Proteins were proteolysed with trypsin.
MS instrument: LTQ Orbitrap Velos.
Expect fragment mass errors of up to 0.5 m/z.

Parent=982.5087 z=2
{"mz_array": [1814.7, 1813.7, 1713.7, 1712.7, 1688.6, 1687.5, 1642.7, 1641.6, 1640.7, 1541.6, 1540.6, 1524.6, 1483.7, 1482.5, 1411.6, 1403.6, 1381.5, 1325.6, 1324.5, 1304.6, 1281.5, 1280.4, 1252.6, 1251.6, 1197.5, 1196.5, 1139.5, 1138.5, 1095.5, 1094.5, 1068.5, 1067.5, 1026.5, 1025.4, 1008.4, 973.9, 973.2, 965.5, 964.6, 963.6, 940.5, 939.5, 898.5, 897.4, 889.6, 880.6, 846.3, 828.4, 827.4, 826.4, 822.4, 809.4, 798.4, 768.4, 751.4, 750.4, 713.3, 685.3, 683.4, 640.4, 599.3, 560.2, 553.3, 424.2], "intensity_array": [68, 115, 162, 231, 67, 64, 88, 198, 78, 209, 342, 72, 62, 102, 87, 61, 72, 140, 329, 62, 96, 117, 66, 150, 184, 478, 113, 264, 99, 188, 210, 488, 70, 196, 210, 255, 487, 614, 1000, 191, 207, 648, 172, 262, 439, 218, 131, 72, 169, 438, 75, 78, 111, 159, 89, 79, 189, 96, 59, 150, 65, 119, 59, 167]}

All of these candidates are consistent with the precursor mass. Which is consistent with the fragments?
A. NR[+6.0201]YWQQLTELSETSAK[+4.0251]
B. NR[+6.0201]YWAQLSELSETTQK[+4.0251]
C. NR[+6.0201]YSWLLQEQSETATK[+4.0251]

NR[+6.0201]YSWLLQEQSETATK[+4.0251], choice C.

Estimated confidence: very high
Peak assignments:
| m/z | ion |
|---|---|
| 424.2 | y4+ |
| 553.3 | y5+ |
| 640.4 | y6+ |
| 685.3 | a5+ |
| 713.3 | b5+ |
| 750.4 | y7-H2O+ |
| 751.4 | y7-NH3+ |
| 768.4 | y7+ |
| 798.4 | a6+ |
| 809.4 | b6-NH3+ |
| 826.4 | b6+ |
| 827.4 | b6+ iso1 |
| 897.4 | y8+ |
| 898.5 | y8+ iso1 |
| 939.5 | b7+ |
| 940.5 | b7+ iso1 |
| 973.2 | parent-H2O++ |
| 1008.4 | y9-NH3+ |
| 1025.4 | y9+ |
| 1026.5 | y9+ iso1 |
| 1067.5 | b8+ |
| 1068.5 | b8+ iso1 |
| 1138.5 | y10+ |
| 1139.5 | y10+ iso1 |
| 1196.5 | b9+ |
| 1197.5 | b9+ iso1 |
| 1251.6 | y11+ |
| 1252.6 | y11+ iso1 |
| 1324.5 | b10+ |
| 1325.6 | b10+ iso1 |
| 1411.6 | b11+ |
| 1524.6 | y13+ |
| 1540.6 | b12+ |
| 1541.6 | b12+ iso1 |
| 1641.6 | b13+ |
| 1642.7 | b13+ iso1 |
| 1712.7 | b14+ |
| 1713.7 | b14+ iso1 |
| 1813.7 | b15+ |
| 1814.7 | b15+ iso1 |